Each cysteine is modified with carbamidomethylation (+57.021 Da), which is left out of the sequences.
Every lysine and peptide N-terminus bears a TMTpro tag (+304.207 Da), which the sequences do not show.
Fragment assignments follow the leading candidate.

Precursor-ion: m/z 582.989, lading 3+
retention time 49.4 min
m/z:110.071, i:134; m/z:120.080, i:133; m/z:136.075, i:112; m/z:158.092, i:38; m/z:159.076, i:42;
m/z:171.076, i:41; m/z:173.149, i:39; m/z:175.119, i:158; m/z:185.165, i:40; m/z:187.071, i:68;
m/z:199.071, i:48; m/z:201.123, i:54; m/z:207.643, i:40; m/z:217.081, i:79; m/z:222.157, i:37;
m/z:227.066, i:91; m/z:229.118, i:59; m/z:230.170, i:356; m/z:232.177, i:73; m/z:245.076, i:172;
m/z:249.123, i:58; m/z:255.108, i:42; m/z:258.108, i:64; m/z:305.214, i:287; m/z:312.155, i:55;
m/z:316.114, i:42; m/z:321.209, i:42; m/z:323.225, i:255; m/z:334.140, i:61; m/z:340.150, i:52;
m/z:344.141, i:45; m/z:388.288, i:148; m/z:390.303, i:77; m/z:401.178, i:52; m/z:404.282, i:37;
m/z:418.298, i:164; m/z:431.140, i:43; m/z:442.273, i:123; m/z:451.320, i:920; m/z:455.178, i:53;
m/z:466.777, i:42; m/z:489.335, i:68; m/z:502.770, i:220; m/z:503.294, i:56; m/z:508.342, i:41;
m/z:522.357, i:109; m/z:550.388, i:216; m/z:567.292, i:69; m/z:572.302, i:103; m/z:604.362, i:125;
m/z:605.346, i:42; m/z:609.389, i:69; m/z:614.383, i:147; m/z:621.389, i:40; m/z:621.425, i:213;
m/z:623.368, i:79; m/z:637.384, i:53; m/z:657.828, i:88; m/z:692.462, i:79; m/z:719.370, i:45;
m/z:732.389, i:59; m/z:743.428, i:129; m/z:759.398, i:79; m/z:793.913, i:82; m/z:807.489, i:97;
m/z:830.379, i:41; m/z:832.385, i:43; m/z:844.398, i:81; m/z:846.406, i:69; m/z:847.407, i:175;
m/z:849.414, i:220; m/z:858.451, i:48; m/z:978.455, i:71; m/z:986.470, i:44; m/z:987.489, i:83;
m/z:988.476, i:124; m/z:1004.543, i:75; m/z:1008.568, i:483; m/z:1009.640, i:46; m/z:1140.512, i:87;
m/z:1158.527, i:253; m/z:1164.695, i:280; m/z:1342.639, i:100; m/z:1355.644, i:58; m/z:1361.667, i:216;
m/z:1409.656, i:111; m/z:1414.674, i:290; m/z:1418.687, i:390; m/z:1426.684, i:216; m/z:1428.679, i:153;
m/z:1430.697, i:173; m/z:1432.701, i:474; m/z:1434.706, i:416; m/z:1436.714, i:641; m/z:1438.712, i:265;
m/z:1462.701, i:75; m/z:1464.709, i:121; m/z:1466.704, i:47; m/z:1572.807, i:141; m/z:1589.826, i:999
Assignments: 136.075 = imm(Y); 305.214 = tag ion; 390.303 = a1; 418.298 = b1; 451.320 = y1; 489.335 = b2; 502.770 = b6 2+; 567.292 = b7 2+; 572.302 = y6 2+; 604.362 = b3; 614.383 = y2; 743.428 = y3; 858.451 = y4; 987.489 = y5
Assignment: IADREDEYK [0.99]
Modified residues: only the fixed ones; Formula: C64[13C]14H125N15[15N]4O25; Theoretical neutral mass: 1745.9445 Da; Intensity explained: 18%; Protein match: Splicing factor 3B subunit 1 (Sf3b1, Q99NB9); Protein positions: 112-120; Precursor neutral mass: 1745.945 Da; Order taken from the database: none

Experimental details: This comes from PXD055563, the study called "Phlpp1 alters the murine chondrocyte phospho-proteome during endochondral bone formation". Sample organism: Mus musculus. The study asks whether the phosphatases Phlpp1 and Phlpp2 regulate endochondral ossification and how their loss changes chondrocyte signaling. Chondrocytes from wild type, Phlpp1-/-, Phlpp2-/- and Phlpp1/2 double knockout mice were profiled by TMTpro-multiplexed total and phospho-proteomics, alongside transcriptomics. The protein sample was treated with trypsin for digestion. Tandem mass spectra were obtained on Orbitrap Fusion Lumos.